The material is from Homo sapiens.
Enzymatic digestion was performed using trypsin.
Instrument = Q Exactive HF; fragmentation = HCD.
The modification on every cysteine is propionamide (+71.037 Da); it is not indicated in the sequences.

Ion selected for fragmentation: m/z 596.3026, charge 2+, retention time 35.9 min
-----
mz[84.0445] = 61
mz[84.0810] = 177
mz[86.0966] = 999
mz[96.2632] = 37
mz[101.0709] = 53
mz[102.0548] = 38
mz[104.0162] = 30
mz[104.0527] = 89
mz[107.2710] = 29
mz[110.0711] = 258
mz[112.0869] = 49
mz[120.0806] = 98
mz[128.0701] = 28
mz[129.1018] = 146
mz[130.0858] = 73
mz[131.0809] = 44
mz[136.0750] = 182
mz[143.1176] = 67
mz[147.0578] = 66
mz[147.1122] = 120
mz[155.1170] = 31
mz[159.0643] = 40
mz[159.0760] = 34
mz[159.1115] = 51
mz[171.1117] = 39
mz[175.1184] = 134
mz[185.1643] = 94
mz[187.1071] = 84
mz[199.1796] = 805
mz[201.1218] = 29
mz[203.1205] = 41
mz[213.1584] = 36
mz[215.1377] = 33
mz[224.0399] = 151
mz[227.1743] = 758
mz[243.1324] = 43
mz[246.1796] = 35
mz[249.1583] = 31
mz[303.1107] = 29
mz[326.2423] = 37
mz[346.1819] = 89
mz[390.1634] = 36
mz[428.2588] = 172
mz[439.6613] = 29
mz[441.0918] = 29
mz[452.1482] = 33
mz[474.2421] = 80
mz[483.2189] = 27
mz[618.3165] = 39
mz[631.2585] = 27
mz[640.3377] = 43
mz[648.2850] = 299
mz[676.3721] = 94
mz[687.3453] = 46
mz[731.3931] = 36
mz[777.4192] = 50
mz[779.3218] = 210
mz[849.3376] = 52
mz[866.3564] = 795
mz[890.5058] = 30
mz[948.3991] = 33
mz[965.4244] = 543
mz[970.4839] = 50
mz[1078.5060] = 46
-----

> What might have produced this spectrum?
{"LLVSMCQGNR": "99%"}

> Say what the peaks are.
84.04 (imm. Q-NH3), 86.10 (imm. L/I), 101.07 (imm. Q), 104.05 (imm. M), 112.09 (imm. R-NH3), 159.11 (VS-CO internal), 175.12 (y1), 185.16 (LV-CO internal), 187.11 (VS internal), 199.18 (a2), 213.16 (LV internal), 227.17 (b2), 303.11 (CQ internal), 326.24 (b3), 346.18 (y3), 390.16 (y6(2+)), 474.24 (y4), 483.22 (y8(2+)), 631.26 (y5-NH3), 648.29 (y5), 779.32 (y6), 849.34 (y7-NH3), 866.36 (y7), 948.40 (y8-NH3), 965.42 (y8), 1078.51 (y9)

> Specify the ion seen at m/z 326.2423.
What appears at m/z 326.2423 is b3, namely the first 3 residues (LLV), charge 1+.

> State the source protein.
Annexin A7 (ANXA7, P20073), residues 322 to 331.

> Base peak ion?
It is imm. L/I at m/z 86.0966: the immonium ion of leucine or isoleucine.

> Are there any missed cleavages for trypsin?
No missed sites.